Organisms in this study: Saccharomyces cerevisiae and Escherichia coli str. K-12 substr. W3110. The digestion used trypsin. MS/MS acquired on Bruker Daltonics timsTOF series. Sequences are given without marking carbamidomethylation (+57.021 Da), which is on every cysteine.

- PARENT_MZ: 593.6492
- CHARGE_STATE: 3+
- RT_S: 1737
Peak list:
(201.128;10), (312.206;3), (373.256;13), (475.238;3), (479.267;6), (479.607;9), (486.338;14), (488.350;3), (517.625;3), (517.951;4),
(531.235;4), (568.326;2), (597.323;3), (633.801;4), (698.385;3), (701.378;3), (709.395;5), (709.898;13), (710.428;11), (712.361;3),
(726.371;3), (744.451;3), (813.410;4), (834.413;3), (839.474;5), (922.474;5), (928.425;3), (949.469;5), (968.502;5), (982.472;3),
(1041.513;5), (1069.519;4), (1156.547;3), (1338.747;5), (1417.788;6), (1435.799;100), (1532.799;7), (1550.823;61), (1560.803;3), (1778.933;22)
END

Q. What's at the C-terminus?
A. Arginine, written R.

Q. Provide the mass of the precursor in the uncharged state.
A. 1777.926 Da, the result of (m/z minus 1.00728) times 3.

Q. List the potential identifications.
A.
#1 DIDPTRLEESHIVVR - 0.99

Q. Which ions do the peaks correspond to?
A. 312.206 [y5(2+)], 373.256 [y3], 486.338 [y4], 709.395 [y12-18(2+)], 709.898 [y12-17(2+)], 710.428 [y6], 839.474 [y7], 922.474 [b8-18], 968.502 [y8], 1041.513 [a9], 1069.519 [b9], 1156.547 [b10], 1338.747 [y11], 1417.788 [y12-18], 1435.799 [y12], 1532.799 [y13-18], 1550.823 [y13], 1778.933 [precursor]

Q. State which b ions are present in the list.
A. b9 and b10.

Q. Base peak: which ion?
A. The signal at m/z 1435.799 corresponds to y12, namely the last 12 residues (PTRLEESHIVVR), charge 1+.

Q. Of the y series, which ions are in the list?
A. y3, y4, y5, y6, y7, y8, y11, y12 and y13.

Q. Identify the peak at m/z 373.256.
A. That peak, m/z 373.256, is y3: the last 3 residues (VVR), charge 1+.